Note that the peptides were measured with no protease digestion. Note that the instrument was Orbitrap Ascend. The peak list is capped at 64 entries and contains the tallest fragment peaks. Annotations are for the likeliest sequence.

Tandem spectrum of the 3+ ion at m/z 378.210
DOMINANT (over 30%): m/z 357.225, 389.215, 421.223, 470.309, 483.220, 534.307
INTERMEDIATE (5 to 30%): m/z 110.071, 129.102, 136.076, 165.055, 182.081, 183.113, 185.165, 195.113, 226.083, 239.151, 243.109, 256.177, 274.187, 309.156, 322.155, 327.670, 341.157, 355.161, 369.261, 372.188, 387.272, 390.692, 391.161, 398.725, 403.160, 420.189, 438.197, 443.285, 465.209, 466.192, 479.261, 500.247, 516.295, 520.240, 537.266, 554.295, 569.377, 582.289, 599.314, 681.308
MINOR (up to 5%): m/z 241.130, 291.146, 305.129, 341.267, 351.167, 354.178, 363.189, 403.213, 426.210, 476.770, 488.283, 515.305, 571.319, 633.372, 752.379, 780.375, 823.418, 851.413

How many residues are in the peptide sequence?
Number of residues: 9.

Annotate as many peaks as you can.
305.129: y2-NH3; 322.155: y2; 354.178: b3-H2O; 355.161: b3-NH3; 357.225: y3-CH4SO; 369.261: internal IVR; 372.188: b3; 403.213: y3-H2O; 421.223: y3; 470.309: y4-CH4SO; 483.220: b4-NH3; 500.247: b4; 516.295: y4-H2O; 534.307: y4; 569.377: y5-CH4SO; 571.319: a5; 582.289: b5-NH3; 599.314: b5; 633.372: y5

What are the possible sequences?
* KENQVIVRM[+15.9949] (prob. 99%)

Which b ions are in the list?
b3, b4 and b5.

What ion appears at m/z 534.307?
Peak at m/z 534.307, assigned y4: the last 4 residues (IVRM), charge 1+.

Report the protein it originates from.
Epithelial splicing regulatory protein 1 (ESRP1, Q6NXG1), residues 322 to 330.

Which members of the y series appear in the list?
y2, y3, y4 and y5.